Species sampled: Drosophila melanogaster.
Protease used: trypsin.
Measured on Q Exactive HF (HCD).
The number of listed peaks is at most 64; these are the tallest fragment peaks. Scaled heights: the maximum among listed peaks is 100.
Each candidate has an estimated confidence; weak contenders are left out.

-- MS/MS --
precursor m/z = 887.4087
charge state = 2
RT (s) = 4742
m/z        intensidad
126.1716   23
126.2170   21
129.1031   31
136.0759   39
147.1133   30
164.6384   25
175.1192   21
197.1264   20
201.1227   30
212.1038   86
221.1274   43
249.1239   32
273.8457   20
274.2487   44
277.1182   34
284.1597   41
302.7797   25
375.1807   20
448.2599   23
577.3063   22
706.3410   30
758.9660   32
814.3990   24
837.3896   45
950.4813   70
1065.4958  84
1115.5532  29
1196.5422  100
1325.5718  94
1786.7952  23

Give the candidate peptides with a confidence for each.
#1 LSTFEMDIMEEMGIK (0.99)

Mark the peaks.
1196.5422 y(10)+, 1325.5718 y(11)+, 1065.4958 y(9)+, 950.4813 y(8)+, 837.3896 y(7)+, 221.1274 internal-TF-CO, 284.1597 b(3)-H2O+, 277.1182 internal-FE, 249.1239 internal-TF, 129.1031 y(1)-H2O+, 147.1133 y(1)+, 706.3410 y(6)+, 201.1227 b(2)+, 448.2599 y(4)+, 577.3063 y(5)+